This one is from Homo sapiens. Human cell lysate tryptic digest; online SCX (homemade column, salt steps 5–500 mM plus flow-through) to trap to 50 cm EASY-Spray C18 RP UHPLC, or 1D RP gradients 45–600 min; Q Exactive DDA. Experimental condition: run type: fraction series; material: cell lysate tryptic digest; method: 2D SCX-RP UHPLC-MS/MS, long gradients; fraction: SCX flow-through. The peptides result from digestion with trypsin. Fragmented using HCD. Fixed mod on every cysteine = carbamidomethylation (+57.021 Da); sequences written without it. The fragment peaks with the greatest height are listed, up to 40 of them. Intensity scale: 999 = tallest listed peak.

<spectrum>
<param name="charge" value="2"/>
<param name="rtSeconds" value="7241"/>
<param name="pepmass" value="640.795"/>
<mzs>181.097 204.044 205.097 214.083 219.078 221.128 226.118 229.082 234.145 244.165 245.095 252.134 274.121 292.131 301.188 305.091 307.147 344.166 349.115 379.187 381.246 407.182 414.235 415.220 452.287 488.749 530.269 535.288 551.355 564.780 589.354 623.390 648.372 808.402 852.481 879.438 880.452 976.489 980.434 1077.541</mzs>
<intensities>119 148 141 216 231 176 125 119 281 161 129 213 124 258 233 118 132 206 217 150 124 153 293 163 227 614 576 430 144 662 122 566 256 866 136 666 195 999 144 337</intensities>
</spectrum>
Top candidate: [+43.0058]-CTPACISFGPK
Estimated confidence: confident
Mods: carbamylation on the N-terminus | Elemental formula: C54H85N15O17S2 | Bonds covered: 8 of 10 | Protein match: Heat shock 70 kDa protein 4 (HSPA4, P34932) | Organism: Homo sapiens | Residues whose order the peaks leave open: S7-F8, P10-K11
Peak assignments:
  244.17 y(2)
  301.19 y(3)
  535.29 y(5)
  648.37 y(6)
  808.40 y(7)
  879.44 y(8)
  976.49 y(9)
  488.75 y(9)++
  1077.54 y(10)
  204.04 b(1)
  305.09 b(2)
  530.27 y(10)-H2O++
  205.10 FG internal
  274.12 CI internal
  292.13 SFG internal